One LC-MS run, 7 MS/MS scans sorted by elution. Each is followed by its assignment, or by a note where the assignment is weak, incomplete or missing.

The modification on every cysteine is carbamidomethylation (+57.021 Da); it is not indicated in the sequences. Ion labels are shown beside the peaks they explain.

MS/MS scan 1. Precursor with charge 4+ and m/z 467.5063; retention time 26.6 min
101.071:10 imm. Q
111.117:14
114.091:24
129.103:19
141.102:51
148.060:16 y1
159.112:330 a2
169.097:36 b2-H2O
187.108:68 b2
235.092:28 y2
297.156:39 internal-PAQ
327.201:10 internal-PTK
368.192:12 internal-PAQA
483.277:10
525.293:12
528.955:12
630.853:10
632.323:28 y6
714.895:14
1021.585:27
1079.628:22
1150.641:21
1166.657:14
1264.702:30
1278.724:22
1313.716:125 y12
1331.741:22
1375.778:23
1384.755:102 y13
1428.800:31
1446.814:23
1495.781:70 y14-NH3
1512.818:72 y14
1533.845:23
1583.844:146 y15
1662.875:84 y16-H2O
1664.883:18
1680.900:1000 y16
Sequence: SVPAQAPKRTQAPTKASE, 0.90
Mods: none | Calculated monoisotopic mass: 1865.9959 Da | Error: +0.1 ppm | Matched intensity: 83% | Backbone bonds with an ion: 8 of 17 | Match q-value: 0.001 | Organism: Homo sapiens

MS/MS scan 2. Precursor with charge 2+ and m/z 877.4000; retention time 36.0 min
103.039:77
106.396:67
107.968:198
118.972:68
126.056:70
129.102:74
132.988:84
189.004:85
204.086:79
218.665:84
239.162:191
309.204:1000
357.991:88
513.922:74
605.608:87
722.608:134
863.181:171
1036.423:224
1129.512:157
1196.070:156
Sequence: none found

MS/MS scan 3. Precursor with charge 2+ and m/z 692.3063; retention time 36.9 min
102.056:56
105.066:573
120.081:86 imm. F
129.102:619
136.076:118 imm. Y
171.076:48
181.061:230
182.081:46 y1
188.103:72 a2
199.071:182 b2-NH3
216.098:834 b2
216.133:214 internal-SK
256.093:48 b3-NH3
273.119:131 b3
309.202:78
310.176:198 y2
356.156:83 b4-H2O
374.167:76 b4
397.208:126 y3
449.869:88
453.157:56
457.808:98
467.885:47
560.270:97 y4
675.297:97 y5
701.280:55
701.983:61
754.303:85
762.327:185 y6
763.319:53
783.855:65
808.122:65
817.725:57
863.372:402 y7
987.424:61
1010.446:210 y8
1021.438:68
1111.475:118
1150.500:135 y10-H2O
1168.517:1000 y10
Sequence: SQGTFTSDYSKY, 0.99
Mods: none | Calculated monoisotopic mass: 1382.5990 Da | Error: -0.7 ppm | Matched intensity: 63% | Backbone bonds with an ion: 10 of 11 | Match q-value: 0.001

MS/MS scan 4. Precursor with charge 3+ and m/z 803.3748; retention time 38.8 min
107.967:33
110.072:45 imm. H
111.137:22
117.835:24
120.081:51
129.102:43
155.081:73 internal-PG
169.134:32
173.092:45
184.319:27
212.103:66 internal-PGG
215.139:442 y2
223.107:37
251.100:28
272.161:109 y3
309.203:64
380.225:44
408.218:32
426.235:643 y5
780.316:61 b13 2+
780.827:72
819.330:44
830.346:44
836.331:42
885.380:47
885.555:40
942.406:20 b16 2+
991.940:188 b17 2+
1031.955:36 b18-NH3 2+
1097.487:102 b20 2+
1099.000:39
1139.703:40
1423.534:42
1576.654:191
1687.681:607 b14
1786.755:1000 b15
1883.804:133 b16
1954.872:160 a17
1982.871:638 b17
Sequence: LSGERCDTCSQQHQVPVPGGPV, 0.90
Mods: only the fixed ones | Calculated monoisotopic mass: 2407.1009 Da | Error: +0.7 ppm | Matched intensity: 80% | Backbone bonds with an ion: 7 of 21 | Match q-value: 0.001 | Organism: Homo sapiens

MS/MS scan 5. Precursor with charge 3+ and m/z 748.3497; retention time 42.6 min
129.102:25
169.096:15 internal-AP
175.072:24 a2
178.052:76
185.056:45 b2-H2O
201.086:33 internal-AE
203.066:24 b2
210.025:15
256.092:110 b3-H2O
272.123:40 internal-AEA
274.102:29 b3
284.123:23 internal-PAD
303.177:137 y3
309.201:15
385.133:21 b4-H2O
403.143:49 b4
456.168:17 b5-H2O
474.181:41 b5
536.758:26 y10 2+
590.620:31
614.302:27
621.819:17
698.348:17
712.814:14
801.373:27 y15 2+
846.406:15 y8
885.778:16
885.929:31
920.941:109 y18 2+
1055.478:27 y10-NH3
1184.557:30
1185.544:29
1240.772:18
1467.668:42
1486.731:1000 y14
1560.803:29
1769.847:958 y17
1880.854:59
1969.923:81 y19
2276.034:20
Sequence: DSAEAPADPFAVPEGRSQDARG, 0.90
Mods: none | Calculated monoisotopic mass: 2242.0251 Da | Error: +1.0 ppm | Matched intensity: 85% | Backbone bonds with an ion: 9 of 21 | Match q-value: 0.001 | Organism: Homo sapiens

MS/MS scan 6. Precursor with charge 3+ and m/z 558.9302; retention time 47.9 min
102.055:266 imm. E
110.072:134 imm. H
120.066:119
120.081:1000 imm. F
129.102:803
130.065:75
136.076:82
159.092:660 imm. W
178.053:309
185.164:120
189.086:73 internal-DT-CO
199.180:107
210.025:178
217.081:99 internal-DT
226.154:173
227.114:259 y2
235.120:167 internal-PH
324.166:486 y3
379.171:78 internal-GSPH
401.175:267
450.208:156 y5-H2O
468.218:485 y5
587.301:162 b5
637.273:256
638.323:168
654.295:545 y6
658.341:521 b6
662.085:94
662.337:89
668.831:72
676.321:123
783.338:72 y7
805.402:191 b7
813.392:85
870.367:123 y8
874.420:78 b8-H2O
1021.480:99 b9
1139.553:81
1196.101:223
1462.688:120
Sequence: KEDTLAFSEWGSPHA, 0.99
Mods: none | Calculated monoisotopic mass: 1673.7686 Da | Error: +0.1 ppm | Matched intensity: 61% | Backbone bonds with an ion: 8 of 14 | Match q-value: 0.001 | Organism: Homo sapiens

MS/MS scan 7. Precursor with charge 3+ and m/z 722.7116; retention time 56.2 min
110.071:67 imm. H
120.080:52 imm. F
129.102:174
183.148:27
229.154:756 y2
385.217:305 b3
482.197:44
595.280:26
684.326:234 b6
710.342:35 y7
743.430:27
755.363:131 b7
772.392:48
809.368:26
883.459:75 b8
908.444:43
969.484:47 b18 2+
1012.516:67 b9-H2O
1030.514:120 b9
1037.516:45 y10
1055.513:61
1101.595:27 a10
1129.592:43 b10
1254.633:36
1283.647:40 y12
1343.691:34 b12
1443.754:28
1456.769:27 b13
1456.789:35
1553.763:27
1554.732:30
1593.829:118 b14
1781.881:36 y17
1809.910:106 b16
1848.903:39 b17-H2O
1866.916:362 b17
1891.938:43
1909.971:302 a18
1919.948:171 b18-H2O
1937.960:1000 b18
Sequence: RLDPSDAKFVDVIHTDGAPI, 0.99
Mods: none | Calculated monoisotopic mass: 2165.1117 Da | Error: +0.6 ppm | Matched intensity: 86% | Backbone bonds with an ion: 12 of 19 | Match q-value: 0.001 | Organism: Homo sapiens

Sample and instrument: Species listed for the study: Homo sapiens and Mus musculus. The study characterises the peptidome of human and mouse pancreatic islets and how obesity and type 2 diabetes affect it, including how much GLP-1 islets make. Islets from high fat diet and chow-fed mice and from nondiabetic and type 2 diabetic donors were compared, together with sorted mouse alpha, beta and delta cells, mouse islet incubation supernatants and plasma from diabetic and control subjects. Enzyme field: none; sample not digested. Run on Q Exactive.